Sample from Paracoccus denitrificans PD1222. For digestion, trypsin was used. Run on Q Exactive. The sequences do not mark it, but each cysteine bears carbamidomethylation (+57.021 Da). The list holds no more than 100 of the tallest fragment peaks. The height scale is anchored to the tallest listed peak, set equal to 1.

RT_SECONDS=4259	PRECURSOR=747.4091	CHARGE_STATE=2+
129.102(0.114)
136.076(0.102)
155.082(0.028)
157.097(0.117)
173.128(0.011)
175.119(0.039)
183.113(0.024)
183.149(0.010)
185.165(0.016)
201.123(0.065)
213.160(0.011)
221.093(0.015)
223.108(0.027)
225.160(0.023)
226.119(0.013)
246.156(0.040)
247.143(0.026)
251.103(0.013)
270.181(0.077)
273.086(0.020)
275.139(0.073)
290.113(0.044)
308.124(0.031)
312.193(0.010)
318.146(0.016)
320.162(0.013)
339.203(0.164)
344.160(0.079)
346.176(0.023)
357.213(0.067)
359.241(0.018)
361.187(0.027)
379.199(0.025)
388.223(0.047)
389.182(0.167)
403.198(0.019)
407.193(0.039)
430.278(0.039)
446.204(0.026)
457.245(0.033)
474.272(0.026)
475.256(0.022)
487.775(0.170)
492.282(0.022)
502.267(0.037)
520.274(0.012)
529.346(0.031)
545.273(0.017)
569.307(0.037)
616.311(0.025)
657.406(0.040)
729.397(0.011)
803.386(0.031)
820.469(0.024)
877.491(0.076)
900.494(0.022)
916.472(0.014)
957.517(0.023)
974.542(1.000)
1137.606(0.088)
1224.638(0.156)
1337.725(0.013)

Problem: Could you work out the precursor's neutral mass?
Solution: Result 1492.804 Da; calc: (m/z − 1.00728) × 2.

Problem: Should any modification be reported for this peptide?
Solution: Negative.

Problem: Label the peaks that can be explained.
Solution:
129.102: a2
136.076: imm(Y)
155.082: internal PG
157.097: b2
173.128: internal IS-CO
175.119: y1
183.113: internal IS-H2O
185.165: internal VI-CO
201.123: internal IS
213.160: internal VI
221.093: internal GY
223.108: internal SY-CO
246.156: y2
251.103: internal SY
270.181: b3
318.146: internal YPG
339.203: b4-H2O
357.213: b4
359.241: y3
430.278: y4
446.204: internal PGYQ
487.775: y9^2
492.282: a5
502.267: b5-H2O
520.274: b5
529.346: y5
545.273: internal PGYQV
569.307: y10^2
616.311: internal PGYQVA
657.406: y6
820.469: y7
877.491: y8
957.517: y9-NH3
974.542: y9
1137.606: y10
1224.638: y11
1337.725: y12

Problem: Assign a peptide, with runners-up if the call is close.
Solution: GVISYPGYQVAIAR - 0.99

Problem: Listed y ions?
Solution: y1, y2, y3, y4, y5, y6, y7, y8, y9, y10, y11 and y12.